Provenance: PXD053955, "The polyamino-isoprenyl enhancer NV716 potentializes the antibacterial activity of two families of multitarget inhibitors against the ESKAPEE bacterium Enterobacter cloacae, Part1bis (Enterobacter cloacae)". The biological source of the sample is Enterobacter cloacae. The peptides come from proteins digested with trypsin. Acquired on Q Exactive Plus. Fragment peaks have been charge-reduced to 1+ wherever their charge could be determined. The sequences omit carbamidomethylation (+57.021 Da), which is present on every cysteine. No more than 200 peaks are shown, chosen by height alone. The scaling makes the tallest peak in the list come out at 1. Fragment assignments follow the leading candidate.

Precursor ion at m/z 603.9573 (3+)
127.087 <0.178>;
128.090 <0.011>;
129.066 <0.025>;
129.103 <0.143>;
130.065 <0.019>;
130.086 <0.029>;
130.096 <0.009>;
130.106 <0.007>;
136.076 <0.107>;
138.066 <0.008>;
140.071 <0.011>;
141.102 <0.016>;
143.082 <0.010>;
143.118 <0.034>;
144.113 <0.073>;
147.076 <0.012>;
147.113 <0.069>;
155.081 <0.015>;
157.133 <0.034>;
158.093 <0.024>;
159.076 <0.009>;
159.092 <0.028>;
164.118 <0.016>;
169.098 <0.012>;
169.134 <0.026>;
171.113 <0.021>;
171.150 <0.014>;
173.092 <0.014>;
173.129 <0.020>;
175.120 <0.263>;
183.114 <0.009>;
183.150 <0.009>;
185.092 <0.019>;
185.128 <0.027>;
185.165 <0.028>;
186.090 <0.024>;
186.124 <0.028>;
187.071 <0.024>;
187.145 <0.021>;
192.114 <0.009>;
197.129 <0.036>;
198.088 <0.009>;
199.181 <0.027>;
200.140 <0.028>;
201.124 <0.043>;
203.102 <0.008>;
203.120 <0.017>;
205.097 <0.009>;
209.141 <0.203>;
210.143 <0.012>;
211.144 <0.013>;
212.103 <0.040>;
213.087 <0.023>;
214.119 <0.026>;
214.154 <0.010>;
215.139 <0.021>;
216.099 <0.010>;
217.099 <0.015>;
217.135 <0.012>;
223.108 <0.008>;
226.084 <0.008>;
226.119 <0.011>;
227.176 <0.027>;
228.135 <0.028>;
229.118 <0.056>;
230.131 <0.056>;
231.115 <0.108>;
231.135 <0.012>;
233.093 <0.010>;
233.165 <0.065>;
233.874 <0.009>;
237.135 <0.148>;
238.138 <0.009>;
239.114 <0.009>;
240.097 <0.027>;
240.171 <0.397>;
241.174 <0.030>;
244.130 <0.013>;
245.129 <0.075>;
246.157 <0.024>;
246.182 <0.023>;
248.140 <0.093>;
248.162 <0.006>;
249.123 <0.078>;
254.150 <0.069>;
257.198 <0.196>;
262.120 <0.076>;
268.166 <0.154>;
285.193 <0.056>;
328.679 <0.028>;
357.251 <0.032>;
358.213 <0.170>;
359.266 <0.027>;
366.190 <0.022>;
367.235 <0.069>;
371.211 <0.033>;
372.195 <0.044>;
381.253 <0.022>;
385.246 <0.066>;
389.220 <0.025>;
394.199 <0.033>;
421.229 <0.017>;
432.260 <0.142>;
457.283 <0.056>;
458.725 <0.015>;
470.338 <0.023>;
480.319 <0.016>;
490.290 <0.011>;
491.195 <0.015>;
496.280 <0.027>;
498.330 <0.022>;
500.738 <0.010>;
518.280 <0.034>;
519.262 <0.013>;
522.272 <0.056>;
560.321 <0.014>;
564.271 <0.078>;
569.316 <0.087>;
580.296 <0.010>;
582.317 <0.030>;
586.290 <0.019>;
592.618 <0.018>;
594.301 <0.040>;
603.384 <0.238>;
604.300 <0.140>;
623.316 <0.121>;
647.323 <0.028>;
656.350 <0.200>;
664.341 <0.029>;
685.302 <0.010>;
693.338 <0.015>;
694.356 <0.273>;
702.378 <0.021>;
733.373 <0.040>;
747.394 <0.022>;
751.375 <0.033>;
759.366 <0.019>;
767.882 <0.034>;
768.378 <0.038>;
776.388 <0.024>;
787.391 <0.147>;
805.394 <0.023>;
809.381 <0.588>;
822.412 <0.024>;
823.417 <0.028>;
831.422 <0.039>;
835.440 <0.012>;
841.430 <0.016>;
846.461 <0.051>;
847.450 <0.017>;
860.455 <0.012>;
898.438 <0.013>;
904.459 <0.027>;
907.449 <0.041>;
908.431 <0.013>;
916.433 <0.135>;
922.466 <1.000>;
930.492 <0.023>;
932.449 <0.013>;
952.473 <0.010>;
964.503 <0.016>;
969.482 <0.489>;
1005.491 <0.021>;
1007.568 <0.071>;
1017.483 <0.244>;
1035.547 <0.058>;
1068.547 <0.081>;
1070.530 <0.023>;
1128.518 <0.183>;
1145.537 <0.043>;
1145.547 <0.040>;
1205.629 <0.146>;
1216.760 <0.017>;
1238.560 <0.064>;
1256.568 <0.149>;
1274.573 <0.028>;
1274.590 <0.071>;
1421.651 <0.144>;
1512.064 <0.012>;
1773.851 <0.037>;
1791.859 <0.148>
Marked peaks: 175.120 y1, 432.260 y4, 569.316 y5, 656.350 y6, 328.679 y6 2+, 787.391 y7, 394.199 y7 2+, 916.433 y8, 458.725 y8 2+, 1017.483 y9, 1145.537 y10, 1274.573 y11, 1421.651 y12, 389.220 b3, 158.093 y1-NH3, 358.213 y3-NH3, 1128.518 y10-NH3, 564.271 y10-H2O 2+, 1256.568 y11-H2O, 759.366 y13-NH3 2+, 371.211 b3-H2O, 372.195 b3-NH3, 518.280 b4-H2O, 519.262 b4-NH3, 647.323 b5-H2O, 809.381 b14-H2O 2+, 248.140 a2
Rank 1: QFLFEQTEMSHGTVR, 99%
Modified residues: none; Formula: C79H120N22O25S; Matched intensity: 28%; Bond coverage: 10 of 14; Neutral mass: 1808.850 Da; Order not fixed by the main ion series: Q1-L3, G12-V14